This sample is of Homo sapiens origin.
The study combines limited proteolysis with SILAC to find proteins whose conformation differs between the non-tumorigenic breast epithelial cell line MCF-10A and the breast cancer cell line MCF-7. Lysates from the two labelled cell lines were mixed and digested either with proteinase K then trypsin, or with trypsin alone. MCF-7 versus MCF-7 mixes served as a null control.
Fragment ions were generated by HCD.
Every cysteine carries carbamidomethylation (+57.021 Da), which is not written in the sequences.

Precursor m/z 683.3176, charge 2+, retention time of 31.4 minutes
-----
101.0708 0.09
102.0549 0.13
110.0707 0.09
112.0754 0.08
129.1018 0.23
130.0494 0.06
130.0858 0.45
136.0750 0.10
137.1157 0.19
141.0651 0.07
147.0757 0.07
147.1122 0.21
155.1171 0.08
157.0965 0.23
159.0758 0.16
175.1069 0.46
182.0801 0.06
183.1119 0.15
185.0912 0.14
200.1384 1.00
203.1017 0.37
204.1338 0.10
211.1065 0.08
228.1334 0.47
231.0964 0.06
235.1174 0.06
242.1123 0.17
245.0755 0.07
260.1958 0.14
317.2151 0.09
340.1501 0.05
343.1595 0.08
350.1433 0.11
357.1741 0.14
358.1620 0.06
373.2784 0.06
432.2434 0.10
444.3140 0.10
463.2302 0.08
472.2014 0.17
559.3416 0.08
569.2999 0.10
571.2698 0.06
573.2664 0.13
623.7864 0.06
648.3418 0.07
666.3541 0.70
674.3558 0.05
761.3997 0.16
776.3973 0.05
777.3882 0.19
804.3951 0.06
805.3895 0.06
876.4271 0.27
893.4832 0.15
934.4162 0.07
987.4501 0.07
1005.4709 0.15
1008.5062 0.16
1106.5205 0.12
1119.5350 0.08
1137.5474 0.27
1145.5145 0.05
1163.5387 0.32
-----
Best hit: TTGTEDSDDALLK (almost certain, 99%)
Modified residues: none
Elemental formula: C55H92N14O26
Calculated mass: 1364.6307 Da
Error: -7.4 ppm
Observed mass: 1364.621 Da
Labelled peaks: 175.1069: a2 | 130.0858: y1-NH3 | 203.1017: b2 | 1163.5387: y11 | 876.4271: y8 | 129.1018: y1-H2O | 147.1122: y1 | 472.2014: b5-H2O | 242.1123: b3-H2O | 761.3997: y7 | 1005.4709: y9 | 185.0912: b2-H2O | 260.1958: y2 | 573.2664: y11-H2O(2+) | 102.0549: imm(E) | 1106.5205: y10 | 444.3140: y4 | 559.3416: y5 | 343.1595: b4-H2O | 987.4501: y9-H2O | 623.7864: y12-H2O(2+) | 373.2784: y3